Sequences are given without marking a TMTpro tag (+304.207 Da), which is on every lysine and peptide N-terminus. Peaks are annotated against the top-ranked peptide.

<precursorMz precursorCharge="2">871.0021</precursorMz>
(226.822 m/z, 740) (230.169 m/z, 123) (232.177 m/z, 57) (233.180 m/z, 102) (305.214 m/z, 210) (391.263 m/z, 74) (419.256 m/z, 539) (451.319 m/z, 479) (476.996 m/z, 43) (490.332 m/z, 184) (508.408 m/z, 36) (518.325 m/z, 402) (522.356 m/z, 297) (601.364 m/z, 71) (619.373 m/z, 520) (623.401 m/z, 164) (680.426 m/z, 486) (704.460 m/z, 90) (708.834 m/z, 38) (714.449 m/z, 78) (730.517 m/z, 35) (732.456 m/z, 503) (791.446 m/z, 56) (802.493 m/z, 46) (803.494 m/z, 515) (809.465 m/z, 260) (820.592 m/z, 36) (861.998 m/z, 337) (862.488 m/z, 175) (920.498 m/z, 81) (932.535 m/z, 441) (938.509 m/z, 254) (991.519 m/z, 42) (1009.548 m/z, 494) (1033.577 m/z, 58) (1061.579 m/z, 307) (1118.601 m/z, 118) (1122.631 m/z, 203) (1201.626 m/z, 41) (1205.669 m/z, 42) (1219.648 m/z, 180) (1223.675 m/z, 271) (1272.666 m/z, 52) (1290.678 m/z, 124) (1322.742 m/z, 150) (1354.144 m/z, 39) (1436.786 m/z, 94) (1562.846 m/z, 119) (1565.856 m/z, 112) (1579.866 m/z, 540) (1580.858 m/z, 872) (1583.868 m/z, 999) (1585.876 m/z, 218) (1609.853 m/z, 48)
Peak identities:
451.319	y(1)+
522.356	y(2)+
623.401	y(3)+
680.426	y(4)+
809.465	y(5)+
938.509	y(6)+
1009.548	y(7)+
1122.631	y(8)+
1223.675	y(9)+
1322.742	y(10)+
419.256	b(1)+
518.325	b(2)+
619.373	b(3)+
732.456	b(4)+
803.494	b(5)+
932.535	b(6)+
1061.579	b(7)+
1118.601	b(8)+
1219.648	b(9)+
1290.678	b(10)+
920.498	y(6)-H2O+
1205.669	y(9)-H2O+
601.364	b(3)-H2O+
714.449	b(4)-H2O+
1201.626	b(9)-H2O+
1272.666	b(10)-H2O+
391.263	a(1)+
490.332	a(2)+
704.460	a(4)+
1033.577	a(7)+
861.998	p-H2O++
862.488	p-NH3++
305.214	intact tag
Candidate peptides:
1) NVTLAEEGTAK 0.99
Elemental formula: C63[13C]14H131N15[15N]4O25; Calculated mass: 1739.9915 Da; Mass error: -1.0 ppm; Backbone bonds with an ion: 10 of 10; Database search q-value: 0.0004; From protein: Sugar fermentation stimulation protein homolog (sfsA, P61662); Protein positions: 146-156; Taxon: Bdellovibrio bacteriovorus; Order taken from the database: none

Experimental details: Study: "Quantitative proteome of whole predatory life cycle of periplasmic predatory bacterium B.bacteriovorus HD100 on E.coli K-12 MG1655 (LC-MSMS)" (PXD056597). Sampled organism(s): Bdellovibrio bacteriovorus HD100. The sample: strain: HD100 and K-12 MG1655; material: cell pellet; genotype: wild type; medium: Ca/HEPES buffer. The protease used was trypsin. Measurements were performed with Orbitrap Fusion Lumos as the instrument.